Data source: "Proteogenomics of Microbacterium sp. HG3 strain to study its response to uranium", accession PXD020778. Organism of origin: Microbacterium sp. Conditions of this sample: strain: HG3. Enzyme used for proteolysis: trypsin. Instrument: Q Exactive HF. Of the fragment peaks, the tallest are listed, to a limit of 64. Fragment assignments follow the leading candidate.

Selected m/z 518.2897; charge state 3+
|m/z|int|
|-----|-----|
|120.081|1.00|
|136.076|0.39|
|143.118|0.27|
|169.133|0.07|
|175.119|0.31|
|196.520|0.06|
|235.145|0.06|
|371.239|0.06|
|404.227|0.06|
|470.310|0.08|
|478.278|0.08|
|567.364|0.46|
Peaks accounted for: Imm-F at 120.08 | Imm-Y at 136.08 | a2 at 143.12 | y1 at 175.12 | y3 at 371.24 | y4 at 470.31 | y5 at 567.36
Peptide candidates: {"GIYVTAFSFPVVPR": "good"}
Modified residues: none | Bond coverage: 4 of 13 | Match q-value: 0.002 | Neutral mass: 1551.847 Da | Order taken from the database: G1-F9, V12-P13